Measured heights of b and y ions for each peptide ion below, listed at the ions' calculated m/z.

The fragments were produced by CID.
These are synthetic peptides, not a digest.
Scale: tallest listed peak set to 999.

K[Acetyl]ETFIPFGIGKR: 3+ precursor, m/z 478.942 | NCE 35
175.119=20 = y1
237.163=20 = y4^2+
265.674=40 = y5^2+
300.155=160 = b2
303.214=10 = y2
339.208=10 = y6^2+
360.235=130 = y3
379.708=50 = b6^2+
387.735=639 = y7^2+
401.203=60 = b3
444.277=100 = y8^2+
453.242=10 = b7^2+
473.319=599 = y4
517.811=100 = y9^2+
530.341=300 = y5
548.271=90 = b4
568.335=999 = y10^2+
632.856=210 = y11^2+
661.356=250 = b5
677.409=90 = y6
758.408=40 = b6
774.462=270 = y7
887.546=10 = y8
962.498=30 = b8

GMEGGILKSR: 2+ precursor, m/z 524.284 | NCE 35
175.119=70 = y1
189.069=130 = b2
262.151=280 = y2
308.711=20 = y5^2+
318.112=40 = b3
337.221=70 = y6^2+
365.732=679 = y7^2+
375.133=30 = b4
390.246=440 = y3
430.253=919 = y8^2+
432.155=200 = b5
495.774=240 = y9^2+
503.330=879 = y4
545.239=80 = b6
616.414=200 = y5
658.323=90 = b7
673.436=340 = y6
730.457=999 = y7
786.418=40 = b8
859.500=589 = y8
873.450=60 = b9

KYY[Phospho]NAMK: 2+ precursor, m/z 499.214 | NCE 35
147.113=130 = y1
278.153=150 = y2
292.166=50 = b2
325.123=30 = b4^2+
349.190=80 = y3
360.641=40 = b5^2+
426.162=60 = b6^2+
435.167=170 = y6^2+
463.233=200 = y4
535.195=50 = b3
649.238=90 = b4
706.263=310 = y5
720.275=470 = b5
851.316=679 = b6
869.326=999 = y6

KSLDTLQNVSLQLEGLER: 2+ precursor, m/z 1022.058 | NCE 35
304.162=20 = y2
329.218=10 = b3
417.246=30 = y3
444.245=150 = b4
474.267=300 = y4
545.293=30 = b5
572.322=10 = y10^2+
603.310=180 = y5
658.377=110 = b6
716.394=270 = y6
785.428=20 = b14^2+
786.436=120 = b7
844.452=290 = y7
900.479=80 = b8
914.494=20 = y16^2+
957.536=240 = y8
999.547=320 = b9
1044.568=999 = y9
1086.579=60 = b10
1143.637=290 = y10
1199.663=110 = b11
1257.680=470 = y11
1327.722=90 = b12
1385.738=350 = y12
1440.806=60 = b13
1498.822=120 = y13
1569.848=110 = b14
1599.870=260 = y14
1714.897=60 = y15
1739.954=20 = b16
1827.981=20 = y16
1868.996=50 = b17
1915.013=20 = y17

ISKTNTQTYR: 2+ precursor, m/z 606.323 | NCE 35
175.119=20 = y1
329.218=30 = b3
338.182=60 = y2
430.266=100 = b4
437.735=10 = b8^2+
439.230=100 = y3
506.265=999 = y8^2+
544.309=80 = b5
549.781=809 = y9^2+
567.289=130 = y4
645.357=20 = b6
668.336=130 = y5
773.415=20 = b7
782.379=270 = y6
874.463=20 = b8
883.427=719 = y7
1011.522=90 = y8
1037.526=60 = b9

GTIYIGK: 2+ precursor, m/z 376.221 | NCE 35
147.113=20 = y1
159.076=250 = b2
204.134=90 = y2
272.160=50 = b3
297.186=180 = y5^2+
317.218=80 = y3
347.710=40 = y6^2+
435.224=70 = b4
480.282=559 = y4
548.308=70 = b5
593.366=999 = y5
605.329=20 = b6

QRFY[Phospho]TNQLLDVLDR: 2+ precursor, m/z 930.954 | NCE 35
290.146=40 = y2
403.230=140 = y3
502.298=999 = y4
566.253=20 = b8^2+
617.325=340 = y5
675.265=20 = b4
730.409=170 = y6
843.493=110 = y7
866.925=40 = y13^2+
890.356=40 = b6
971.552=40 = y8
1085.595=40 = y9
1186.643=20 = y10
1359.609=10 = b10
1429.672=40 = y11
1571.762=10 = b12
1576.741=80 = y12

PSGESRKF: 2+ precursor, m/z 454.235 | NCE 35
166.086=30 = y1
185.092=300 = b2
242.114=20 = b3
269.161=20 = y4^2+
294.181=190 = y2
307.648=70 = b6^2+
333.682=30 = y5^2+
362.193=360 = y6^2+
371.156=999 = b4
405.709=889 = y7^2+
537.314=360 = y4
614.289=70 = b6
666.357=100 = y5
723.378=869 = y6
742.384=50 = b7
810.410=559 = y7